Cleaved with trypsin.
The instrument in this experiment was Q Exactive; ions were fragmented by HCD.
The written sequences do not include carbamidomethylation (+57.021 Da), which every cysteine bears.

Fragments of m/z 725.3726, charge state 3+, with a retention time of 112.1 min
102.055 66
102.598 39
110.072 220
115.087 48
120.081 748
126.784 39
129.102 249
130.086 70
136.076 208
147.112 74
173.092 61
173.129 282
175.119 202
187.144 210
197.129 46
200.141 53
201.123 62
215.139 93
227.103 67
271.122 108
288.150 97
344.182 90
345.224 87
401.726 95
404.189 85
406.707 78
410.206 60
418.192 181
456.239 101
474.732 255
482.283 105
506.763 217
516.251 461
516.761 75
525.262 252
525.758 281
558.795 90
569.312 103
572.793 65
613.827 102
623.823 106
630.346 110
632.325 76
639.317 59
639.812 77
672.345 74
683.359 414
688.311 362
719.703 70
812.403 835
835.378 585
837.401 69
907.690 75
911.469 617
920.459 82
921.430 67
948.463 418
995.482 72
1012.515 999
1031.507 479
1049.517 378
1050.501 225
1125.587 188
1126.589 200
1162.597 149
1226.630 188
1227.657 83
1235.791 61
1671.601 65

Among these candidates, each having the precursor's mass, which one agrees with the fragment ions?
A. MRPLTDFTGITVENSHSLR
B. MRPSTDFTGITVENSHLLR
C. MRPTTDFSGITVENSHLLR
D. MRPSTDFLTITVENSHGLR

D
Matched fragment ions of the b and y series: 2 for A, 5 for B, 2 for C and 23 for D.

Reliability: firm
Assignments: {"immonium E": 102.055, "immonium H": 110.072, "immonium F": 120.081, "int. TV-CO": 173.129, "y1": 175.119, "int. LT-CO": 187.144, "int. LT-H2O": 197.129, "int. TV": 201.123, "int. LT": 215.139, "b2-NH3": 271.122, "b2": 288.150, "y3": 345.224, "y7++": 406.707, "b7++": 418.192, "y8++": 456.239, "b8++": 474.732, "y4": 482.283, "y9++": 506.763, "b9-H2O++": 516.251, "b9++": 525.262, "b9++ isotope": 525.758, "y5": 569.312, "b10-H2O++": 572.793, "y11++": 613.827, "b11++": 632.325, "y6": 683.359, "b6": 688.311, "parent-NH3+++": 719.703, "y7": 812.403, "b7": 835.378, "y8": 911.469, "b8": 948.463, "y9-NH3": 995.482, "y9": 1012.515, "b9-H2O": 1031.507, "b9": 1049.517, "y10": 1125.587, "y10 isotope": 1126.589, "b10": 1162.597}